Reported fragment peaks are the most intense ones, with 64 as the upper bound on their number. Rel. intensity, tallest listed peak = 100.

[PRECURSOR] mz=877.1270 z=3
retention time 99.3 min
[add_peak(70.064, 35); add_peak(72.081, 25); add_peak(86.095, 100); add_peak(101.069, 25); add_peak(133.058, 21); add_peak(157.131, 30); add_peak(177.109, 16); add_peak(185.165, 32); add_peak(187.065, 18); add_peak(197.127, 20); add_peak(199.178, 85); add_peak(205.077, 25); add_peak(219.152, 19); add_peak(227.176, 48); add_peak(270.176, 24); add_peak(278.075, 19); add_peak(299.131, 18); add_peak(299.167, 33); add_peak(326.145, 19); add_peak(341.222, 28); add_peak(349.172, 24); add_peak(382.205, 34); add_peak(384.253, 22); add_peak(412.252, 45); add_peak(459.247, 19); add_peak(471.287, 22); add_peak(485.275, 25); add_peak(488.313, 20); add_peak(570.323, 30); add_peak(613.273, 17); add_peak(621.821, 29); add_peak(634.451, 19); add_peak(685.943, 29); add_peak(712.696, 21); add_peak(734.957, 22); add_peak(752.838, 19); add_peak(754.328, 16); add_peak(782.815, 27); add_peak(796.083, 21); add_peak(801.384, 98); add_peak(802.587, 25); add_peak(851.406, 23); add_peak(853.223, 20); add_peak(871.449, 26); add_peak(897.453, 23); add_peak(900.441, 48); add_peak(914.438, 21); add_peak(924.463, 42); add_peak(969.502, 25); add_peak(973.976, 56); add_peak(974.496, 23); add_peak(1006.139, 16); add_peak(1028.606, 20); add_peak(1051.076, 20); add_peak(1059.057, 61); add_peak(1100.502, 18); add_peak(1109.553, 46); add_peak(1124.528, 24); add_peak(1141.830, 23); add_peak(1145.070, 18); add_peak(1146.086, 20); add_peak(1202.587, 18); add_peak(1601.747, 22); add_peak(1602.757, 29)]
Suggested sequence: LLNATGIVFVPGSGFGQAPGTWHFR
Match confidence: 90%
Also possible: n/a
Chemical formula: C124H181N33O31 | Calculated mass: 2628.3601 Da | Mass error: -0.4 ppm | Backbone bonds with an ion: 10 of 24 | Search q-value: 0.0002 | Protein match: alanine transaminase (L484_017993, W9RA79) | Position in protein: 483-507 | Stretches of unproven order: F9-V10, P11-A18, P19-W22, H23-R25
Annotation: 70.064 = imm P, 72.081 = imm V, 86.095 = imm L/I, 101.069 = imm Q, 197.127 = int(VP), 199.178 = a2, 227.176 = b2, 299.131 = int(PGSG), 341.222 = b3, 412.252 = b4, 459.247 = y3, 570.323 = b6, 801.384 = y15²⁺, 871.449 = precursor-NH3³⁺, 900.441 = y7, 924.463 = y17²⁺, 973.976 = y18²⁺, 1028.606 = b10, 1059.057 = y20²⁺, 1109.553 = y21²⁺, 1145.070 = y22²⁺, 1146.086 = b23-NH3²⁺, 1601.747 = y15, 1602.757 = y15 isotope

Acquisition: The sample originates from Morus alba. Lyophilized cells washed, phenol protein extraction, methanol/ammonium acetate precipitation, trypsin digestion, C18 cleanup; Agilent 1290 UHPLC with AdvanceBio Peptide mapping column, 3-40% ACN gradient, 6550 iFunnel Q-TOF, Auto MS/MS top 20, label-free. Sample conditions: material: suspension culture cells; extract: total protein, phenol extraction, tryptic digest. Digestion: trypsin. Spectra from 6550 iFunnel Q-TOF LC/MS, fragmentation method CID.